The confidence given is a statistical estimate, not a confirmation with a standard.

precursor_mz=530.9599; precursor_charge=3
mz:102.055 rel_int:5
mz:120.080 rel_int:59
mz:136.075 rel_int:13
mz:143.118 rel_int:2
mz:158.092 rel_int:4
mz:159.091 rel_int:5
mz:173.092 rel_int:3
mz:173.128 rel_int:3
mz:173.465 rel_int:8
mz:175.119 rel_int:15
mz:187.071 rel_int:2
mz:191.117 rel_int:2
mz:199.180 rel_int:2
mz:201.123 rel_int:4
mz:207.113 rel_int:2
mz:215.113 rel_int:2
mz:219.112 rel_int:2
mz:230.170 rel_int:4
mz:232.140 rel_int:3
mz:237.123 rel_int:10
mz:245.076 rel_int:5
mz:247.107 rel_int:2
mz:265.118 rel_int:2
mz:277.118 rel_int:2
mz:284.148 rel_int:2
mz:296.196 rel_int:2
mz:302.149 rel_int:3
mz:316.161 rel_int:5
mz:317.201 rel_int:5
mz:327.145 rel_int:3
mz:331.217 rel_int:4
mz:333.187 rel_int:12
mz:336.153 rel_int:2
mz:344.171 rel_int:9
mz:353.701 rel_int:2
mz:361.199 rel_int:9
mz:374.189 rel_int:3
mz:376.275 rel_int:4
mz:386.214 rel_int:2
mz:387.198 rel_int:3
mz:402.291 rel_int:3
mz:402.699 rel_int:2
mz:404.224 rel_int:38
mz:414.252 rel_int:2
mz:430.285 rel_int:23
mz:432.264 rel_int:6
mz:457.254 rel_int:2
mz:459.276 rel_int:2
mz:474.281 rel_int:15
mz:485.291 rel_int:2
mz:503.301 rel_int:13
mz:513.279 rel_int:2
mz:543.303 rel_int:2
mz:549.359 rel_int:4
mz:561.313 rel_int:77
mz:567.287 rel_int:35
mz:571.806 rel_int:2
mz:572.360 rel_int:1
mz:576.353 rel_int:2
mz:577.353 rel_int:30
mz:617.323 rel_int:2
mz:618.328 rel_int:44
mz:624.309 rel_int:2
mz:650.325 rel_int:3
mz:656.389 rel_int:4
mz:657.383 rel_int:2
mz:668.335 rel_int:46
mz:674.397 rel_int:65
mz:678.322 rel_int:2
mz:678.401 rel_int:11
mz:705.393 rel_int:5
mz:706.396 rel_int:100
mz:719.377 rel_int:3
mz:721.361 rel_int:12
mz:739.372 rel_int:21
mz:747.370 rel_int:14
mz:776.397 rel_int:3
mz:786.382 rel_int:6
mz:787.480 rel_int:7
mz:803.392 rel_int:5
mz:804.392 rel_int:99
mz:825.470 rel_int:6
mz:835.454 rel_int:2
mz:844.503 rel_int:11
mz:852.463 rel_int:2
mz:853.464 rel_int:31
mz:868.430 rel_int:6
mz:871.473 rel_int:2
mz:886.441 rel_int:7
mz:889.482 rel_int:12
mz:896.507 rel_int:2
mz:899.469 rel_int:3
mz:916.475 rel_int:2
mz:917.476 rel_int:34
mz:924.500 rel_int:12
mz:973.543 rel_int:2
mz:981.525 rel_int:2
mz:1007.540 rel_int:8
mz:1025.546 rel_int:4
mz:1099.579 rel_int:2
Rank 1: [TMT6plex]-TTADEGLLSLWR, 99%
Mods: a TMT 6/10/11-plex tag on the N-terminus; Elemental formula: C68[13C]4H116N17[15N]O22; Bonds covered: 11 of 11; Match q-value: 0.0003; From protein: ADP/ATP translocase (CTHT_0015330, G0S1Y8); Position in protein: 69-80; Organism: Chaetomium thermophilum
Assigned peaks: y1 at 175.119; y2 at 361.199; y3 at 474.281; y4 at 561.313; y5 at 674.397; y6 at 787.480; y7 at 844.503; y8 at 973.543; b1 at 331.217; b2 at 432.264; b3 at 503.301; b4 at 618.328; b5 at 747.370; b6 at 804.392; b7 at 917.476; y1-NH3 at 158.092; y2-NH3 at 344.171; y3-NH3 at 457.254; y4-H2O at 543.303; y5-H2O at 656.389; b2-H2O at 414.252; b3-H2O at 485.291; b6-H2O at 786.382; b7-H2O at 899.469; b9-H2O at 1099.579; a5 at 719.377; a6 at 776.397; a7 at 889.482; int. TA at 173.092; int. LS-CO at 173.128; int. AD at 187.071; int. LS at 201.123; int. DE at 245.076; imm. E at 102.055; imm. W at 159.091; cleaved tag at 230.170

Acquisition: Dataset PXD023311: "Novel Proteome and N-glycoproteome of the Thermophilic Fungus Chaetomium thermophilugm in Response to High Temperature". In terms of species, the sample is from Thermochaetoides thermophila. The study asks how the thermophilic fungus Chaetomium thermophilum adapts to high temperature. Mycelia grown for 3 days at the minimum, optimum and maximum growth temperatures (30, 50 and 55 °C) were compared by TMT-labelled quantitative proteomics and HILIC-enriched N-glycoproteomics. Conditions of this sample: strain: CGMCC 3.17990; material: mycelium; medium: CCM medium; time: 3 days growth; temperature: 30, 50 and 55 °C mixed in one TMT set; fraction: 8. enzyme=trypsin. These are HCD spectra acquired on Q Exactive Plus.